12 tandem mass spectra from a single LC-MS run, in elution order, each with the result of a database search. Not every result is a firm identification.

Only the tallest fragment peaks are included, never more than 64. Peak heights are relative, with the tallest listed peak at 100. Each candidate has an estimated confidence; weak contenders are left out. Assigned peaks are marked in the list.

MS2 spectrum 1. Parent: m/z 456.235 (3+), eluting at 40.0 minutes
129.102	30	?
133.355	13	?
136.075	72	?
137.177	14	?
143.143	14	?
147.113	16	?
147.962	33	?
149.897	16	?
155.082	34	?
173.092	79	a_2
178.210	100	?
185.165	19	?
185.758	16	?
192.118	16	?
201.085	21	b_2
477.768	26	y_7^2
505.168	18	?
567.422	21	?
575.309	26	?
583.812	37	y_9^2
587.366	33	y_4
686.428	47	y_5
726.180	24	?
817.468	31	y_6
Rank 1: AEPDHMVLGK(gg)R
Estimated confidence: near certain, 99%
Not ruled out: none in contention
Modifications: a diglycine remnant of ubiquitin on K10 | Calculated mass: 1365.6823 Da | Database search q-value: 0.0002 | Protein: Isoleucine--tRNA ligase, cytoplasmic (IARS1, P41252) | Order taken from the database: A1-E2, P3-D4, L8-R11

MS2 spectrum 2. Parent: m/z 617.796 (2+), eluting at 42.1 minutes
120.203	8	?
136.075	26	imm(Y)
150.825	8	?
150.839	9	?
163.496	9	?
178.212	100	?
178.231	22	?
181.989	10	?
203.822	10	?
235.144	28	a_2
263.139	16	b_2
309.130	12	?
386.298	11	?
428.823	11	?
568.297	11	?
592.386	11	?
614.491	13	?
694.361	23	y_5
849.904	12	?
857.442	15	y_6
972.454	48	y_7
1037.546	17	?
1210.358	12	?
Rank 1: YVDYGGYK(gg)R
Estimated confidence: very likely, 90%
Not ruled out: none in contention
Modifications: a diglycine remnant of ubiquitin on K8 | Calculated mass: 1233.5778 Da | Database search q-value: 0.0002 | Protein: A-kinase anchor protein 1, mitochondrial (AKAP1, Q92667) | Order taken from the database: Y1-V2, G5-R9

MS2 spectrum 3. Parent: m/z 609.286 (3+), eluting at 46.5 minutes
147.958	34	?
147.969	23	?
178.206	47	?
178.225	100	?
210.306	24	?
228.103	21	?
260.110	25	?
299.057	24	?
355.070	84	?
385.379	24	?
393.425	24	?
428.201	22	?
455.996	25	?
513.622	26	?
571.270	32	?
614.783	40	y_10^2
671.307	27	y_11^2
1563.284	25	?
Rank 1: (pyro)-QMK(gg)LC(cam)VQNSHQEAR
Estimated confidence: toss-up, 60%
Not ruled out: something unlisted [toss-up, 40%]

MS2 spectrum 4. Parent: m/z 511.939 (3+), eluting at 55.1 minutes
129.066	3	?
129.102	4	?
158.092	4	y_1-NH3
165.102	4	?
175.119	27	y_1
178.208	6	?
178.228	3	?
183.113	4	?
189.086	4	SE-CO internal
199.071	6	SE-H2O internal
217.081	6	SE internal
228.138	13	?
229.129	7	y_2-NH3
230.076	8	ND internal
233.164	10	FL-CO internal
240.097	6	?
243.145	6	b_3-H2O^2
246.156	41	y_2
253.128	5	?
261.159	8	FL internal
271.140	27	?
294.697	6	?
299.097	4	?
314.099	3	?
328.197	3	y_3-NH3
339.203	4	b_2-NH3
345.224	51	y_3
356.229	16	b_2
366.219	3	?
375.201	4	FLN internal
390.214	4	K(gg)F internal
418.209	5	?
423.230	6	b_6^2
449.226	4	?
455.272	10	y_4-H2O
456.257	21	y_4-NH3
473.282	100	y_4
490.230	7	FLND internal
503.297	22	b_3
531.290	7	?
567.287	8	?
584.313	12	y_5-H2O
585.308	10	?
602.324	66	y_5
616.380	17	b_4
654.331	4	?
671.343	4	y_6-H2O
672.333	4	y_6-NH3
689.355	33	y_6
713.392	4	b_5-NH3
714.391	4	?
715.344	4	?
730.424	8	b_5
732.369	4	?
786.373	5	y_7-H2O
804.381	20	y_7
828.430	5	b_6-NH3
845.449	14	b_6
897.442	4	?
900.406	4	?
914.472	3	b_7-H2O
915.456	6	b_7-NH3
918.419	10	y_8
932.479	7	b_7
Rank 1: LK(gg)FLNDSEQVAR
Estimated confidence: near certain, 98%
Not ruled out: none in contention
Modifications: a diglycine remnant of ubiquitin on K2 | Calculated mass: 1532.7947 Da | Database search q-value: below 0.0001 | Protein: Transmembrane and ubiquitin-like domain-containing protein 1 (TMUB1, Q9BVT8) | Order taken from the database: L1-K2

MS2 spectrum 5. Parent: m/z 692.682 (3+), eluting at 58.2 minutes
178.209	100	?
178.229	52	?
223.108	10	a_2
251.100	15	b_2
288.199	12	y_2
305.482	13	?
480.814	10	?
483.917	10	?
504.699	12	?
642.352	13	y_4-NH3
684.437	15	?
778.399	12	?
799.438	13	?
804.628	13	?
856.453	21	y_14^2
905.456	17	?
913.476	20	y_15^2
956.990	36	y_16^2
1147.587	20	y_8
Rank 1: YSNSALGHVNC(cam)TIK(gg)ELR
Estimated confidence: very likely, 90%
Not ruled out: none in contention
Modifications: carbamidomethylation on C11 and a diglycine remnant of ubiquitin on K14 | Calculated mass: 2075.0218 Da | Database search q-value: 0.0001 | Protein: Reticulon-4 (RTN4, Q9NQC3) | Order taken from the database: S4-V9, N10-E15, L16-R17

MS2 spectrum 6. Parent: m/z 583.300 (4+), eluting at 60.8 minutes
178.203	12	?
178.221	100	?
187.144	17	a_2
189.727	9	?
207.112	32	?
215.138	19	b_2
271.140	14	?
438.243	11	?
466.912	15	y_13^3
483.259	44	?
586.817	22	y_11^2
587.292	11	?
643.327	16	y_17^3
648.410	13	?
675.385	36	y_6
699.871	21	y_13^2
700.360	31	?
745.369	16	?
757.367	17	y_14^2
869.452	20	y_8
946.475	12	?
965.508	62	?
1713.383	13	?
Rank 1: LTSTATK(gg)DPEGFVGHPVNAFK
Estimated confidence: very likely, 90%
Not ruled out: none in contention
Modifications: a diglycine remnant of ubiquitin on K7 | Calculated mass: 2329.1703 Da | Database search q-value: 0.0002 | Protein: Prolyl 4-hydroxylase subunit alpha-1 (P4HA1, P13674) | Order taken from the database: L1-T2, S3-T4, A5-K7, P9-E10, G11-V13, G14-H15, P16-K21

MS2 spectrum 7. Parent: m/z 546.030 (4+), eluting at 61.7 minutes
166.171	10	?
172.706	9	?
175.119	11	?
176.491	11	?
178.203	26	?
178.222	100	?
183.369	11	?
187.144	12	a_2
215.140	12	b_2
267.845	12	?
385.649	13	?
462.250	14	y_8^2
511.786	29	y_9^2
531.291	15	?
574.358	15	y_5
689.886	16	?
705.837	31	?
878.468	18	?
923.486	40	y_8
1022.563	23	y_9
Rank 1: ITNEK(gg)GEC(cam)IVSDFTIGRK
Estimated confidence: toss-up, 60%
Not ruled out: something unlisted [toss-up, 40%]

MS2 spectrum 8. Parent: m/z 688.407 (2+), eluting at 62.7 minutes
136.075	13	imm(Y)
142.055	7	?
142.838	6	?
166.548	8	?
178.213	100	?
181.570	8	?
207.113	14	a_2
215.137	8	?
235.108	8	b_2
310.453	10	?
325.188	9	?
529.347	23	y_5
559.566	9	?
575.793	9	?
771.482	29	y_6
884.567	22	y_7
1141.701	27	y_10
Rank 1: YASGLLK(gg)AGLIR
Estimated confidence: very likely, 90%
Not ruled out: none in contention
Modifications: a diglycine remnant of ubiquitin on K7 | Calculated mass: 1374.7983 Da | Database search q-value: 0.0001 | Protein: Segment polarity protein dishevelled homolog DVL-2 (DVL2, O14641) | Order taken from the database: Y1-A2, S3-L5, A8-R12

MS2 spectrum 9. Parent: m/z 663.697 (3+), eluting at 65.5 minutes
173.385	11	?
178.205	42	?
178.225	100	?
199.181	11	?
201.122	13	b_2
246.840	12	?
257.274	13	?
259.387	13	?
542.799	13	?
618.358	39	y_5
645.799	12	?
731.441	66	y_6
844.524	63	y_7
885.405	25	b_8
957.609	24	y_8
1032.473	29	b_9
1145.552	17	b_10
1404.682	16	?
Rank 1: VTGQNQEQFLLLAK(gg)SAK
Estimated confidence: very likely, 85%
Not ruled out: something unlisted [long shot, 15%]
Modifications: a diglycine remnant of ubiquitin on K14 | Calculated mass: 1988.0691 Da | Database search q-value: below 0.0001 | Protein: COP9 signalosome complex subunit 7a (COPS7A, Q9UBW8) | Order taken from the database: V1-T2, G3-Q8, A13-K17

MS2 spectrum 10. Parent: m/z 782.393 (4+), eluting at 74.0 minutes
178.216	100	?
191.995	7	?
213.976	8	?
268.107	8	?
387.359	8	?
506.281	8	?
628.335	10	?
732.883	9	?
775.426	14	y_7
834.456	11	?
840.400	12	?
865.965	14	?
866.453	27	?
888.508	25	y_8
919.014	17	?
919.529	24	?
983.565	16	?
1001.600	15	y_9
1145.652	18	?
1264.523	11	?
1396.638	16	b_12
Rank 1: (pyro)-QAALK(gg)SHYADVDPENQNFLLESNLGKK
Estimated confidence: toss-up, 60%
Not ruled out: something unlisted [toss-up, 40%]

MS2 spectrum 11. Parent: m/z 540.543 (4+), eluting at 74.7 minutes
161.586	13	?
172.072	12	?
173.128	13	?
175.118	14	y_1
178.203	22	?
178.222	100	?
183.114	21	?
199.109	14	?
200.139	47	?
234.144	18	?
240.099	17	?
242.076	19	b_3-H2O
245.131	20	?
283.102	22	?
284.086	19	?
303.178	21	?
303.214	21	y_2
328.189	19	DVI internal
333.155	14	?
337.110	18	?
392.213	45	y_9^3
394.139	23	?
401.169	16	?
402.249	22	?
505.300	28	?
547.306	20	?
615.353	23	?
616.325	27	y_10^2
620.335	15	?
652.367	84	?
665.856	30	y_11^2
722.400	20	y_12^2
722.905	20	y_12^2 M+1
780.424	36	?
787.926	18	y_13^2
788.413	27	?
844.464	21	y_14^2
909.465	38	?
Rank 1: GSDVIIMLVGNK(gg)TDLADKR
Estimated confidence: very likely, 85%
Not ruled out: something unlisted [long shot, 15%]
Modifications: a diglycine remnant of ubiquitin on K12 | Calculated mass: 2158.1416 Da | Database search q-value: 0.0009 | Order taken from the database: G1-I5, N11-D17

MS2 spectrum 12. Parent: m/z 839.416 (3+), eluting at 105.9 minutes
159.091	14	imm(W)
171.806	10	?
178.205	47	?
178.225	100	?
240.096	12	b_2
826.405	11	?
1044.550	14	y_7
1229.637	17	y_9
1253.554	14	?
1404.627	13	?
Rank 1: (pyro)-QQWQQLYDTLNAWK(gg)QNLNK
Estimated confidence: toss-up, 55%
Not ruled out: something unlisted [toss-up, 45%]

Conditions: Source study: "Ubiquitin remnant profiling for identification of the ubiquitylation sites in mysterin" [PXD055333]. Origin (species): Homo sapiens. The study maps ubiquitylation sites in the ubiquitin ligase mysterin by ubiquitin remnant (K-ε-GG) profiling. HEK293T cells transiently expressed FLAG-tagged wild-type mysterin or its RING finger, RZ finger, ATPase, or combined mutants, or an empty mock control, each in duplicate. Sample details: strain: HEK293T; material: cells; genotype: mysterin RING finger and ATPase mutant (H4014N/K2426A/K2775A) overexpression; extract: K-ε-GG ubiquitin remnant peptide enrichment. Enzyme: trypsin. Spectra were acquired by HCD fragmentation; the instrument was Orbitrap Fusion Lumos.